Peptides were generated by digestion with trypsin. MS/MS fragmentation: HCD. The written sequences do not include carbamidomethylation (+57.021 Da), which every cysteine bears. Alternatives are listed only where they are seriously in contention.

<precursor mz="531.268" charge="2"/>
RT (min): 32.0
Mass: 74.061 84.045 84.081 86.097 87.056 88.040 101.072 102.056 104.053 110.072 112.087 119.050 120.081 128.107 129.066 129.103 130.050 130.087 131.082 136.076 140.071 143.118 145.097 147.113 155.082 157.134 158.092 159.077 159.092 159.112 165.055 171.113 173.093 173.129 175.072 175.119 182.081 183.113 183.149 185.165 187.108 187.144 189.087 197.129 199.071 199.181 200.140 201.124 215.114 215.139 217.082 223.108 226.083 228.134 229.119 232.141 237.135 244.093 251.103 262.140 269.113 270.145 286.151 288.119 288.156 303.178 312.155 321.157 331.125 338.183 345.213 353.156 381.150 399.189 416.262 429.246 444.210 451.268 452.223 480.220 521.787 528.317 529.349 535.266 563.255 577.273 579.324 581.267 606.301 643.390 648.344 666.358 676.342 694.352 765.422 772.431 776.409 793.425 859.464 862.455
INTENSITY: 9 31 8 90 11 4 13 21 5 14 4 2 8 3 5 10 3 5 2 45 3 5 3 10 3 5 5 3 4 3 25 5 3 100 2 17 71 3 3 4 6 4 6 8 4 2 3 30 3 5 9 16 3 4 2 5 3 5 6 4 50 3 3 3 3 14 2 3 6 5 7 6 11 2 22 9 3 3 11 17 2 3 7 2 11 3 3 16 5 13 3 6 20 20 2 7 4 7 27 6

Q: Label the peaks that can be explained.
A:
74.06	imm T
86.10	imm L/I
88.04	imm D
101.07	a2
110.07	imm H
129.07	b2
136.08	imm Y
182.08	y1
226.08	b3-18
244.09	b3
251.10	y2-18
269.11	y2
338.18	internal-HVT
353.16	a4
381.15	b4
451.27	internal-HVTI
452.22	a5
480.22	b5
563.26	b6-18
581.27	b6
666.36	a7
676.34	b7-18
694.35	b7
765.42	a8
793.43	b8

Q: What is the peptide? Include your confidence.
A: AGDHVTIVSY
P(correct): 0.99
Also possible: -

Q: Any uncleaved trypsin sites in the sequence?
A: There are none.

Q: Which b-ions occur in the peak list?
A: b2, b3, b4, b5, b6, b7 and b8.

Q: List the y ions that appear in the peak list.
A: y1 and y2.